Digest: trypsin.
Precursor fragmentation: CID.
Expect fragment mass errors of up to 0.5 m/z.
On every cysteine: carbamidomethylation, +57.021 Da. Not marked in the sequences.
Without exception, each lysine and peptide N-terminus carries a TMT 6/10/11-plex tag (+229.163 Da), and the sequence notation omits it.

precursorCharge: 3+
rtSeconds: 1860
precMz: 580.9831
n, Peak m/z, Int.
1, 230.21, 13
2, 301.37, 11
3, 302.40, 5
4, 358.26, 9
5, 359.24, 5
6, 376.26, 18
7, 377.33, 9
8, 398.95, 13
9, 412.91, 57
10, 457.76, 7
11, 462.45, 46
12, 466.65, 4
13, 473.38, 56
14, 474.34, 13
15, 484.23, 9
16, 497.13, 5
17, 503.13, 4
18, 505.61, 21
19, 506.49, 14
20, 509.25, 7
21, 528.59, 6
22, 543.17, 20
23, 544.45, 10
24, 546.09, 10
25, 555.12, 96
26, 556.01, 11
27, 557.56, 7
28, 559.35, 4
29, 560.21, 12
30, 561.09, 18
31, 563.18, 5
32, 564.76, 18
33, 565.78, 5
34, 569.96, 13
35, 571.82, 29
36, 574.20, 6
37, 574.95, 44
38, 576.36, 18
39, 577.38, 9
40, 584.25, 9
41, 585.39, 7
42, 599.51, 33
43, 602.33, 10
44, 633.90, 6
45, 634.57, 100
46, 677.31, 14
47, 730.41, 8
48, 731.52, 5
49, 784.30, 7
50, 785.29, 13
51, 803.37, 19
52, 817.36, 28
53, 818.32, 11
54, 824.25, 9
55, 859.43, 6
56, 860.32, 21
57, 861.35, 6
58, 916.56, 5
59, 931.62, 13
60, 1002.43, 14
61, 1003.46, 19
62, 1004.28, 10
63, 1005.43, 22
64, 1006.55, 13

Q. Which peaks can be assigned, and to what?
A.
473.38: y4+
602.33: y5+
301.37: b1+
412.91: b6++
462.45: b7++
634.57: b10++
584.25: y5-H2O+
677.31: y12++ or b5-H2O+
574.95: precursor-H2O+++
474.34: y4+ M+1

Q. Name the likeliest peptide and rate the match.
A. ASPPLEVSEEQVAR (95%)

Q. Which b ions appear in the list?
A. b1, b6, b7 and b10.